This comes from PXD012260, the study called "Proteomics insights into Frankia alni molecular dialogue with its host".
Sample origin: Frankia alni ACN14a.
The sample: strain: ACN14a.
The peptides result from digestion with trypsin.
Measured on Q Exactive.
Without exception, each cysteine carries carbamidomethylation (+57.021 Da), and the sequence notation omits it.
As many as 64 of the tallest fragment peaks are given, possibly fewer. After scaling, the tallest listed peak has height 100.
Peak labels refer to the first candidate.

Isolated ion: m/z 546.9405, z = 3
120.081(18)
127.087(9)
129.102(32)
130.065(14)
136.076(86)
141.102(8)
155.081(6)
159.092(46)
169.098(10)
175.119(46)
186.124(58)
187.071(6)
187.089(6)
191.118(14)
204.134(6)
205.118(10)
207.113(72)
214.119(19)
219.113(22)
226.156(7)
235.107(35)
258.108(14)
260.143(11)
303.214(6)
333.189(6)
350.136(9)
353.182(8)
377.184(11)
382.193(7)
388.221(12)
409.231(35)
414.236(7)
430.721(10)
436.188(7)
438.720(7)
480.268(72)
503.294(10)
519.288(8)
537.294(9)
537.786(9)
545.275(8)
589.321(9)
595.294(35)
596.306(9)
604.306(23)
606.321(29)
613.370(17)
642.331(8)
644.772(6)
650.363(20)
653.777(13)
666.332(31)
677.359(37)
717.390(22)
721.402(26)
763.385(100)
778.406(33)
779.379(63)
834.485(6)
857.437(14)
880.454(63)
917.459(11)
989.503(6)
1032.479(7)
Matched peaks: 175.119 is y1, 409.231 is y3, 205.118 is y3(2+), 480.268 is y4, 595.294 is y5, 666.332 is y6, 763.385 is y7, 382.193 is y7(2+), 430.721 is y8(2+), 917.459 is y9, 1032.479 is y10, 235.107 is b2, 779.379 is b7, 438.720 is b8(2+), 589.321 is b5-H2O, 207.113 is a2, 127.087 is GP-CO internal, 141.102 is PA-CO internal, 155.081 is GP internal, 169.098 is PA internal, 260.143 is MK internal, 414.236 is KLDG internal, 136.076 is immonium Y
Peptide call: YAMKLDGPPADAPHR
Confidence: very strong, 99%
Modifications: none
Chemical formula: C72H111N21O21S
Monoisotopic mass: 1637.7984 Da
Precursor mass error: +0.8 ppm
Bonds covered: 10 of 14
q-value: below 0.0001
Protein match: Pyridoxamine 5'-phosphate oxidase N-terminal domain-containing protein (FRAAL1619, Q0RQA2)
Residues: 102-116
Organism: Frankia alni
Measured neutral mass: 1637.800 Da
Stretches of unproven order: Y1-A2, M3-L5, P13-H14
Further peaks fit a co-eluting peptide: EGALAFAEKR (2+), giving 187.071 is b2, 258.108 is b3, 303.214 is y2, 503.294 is y4, 650.363 is y5, 721.402 is y6, 834.485 is y7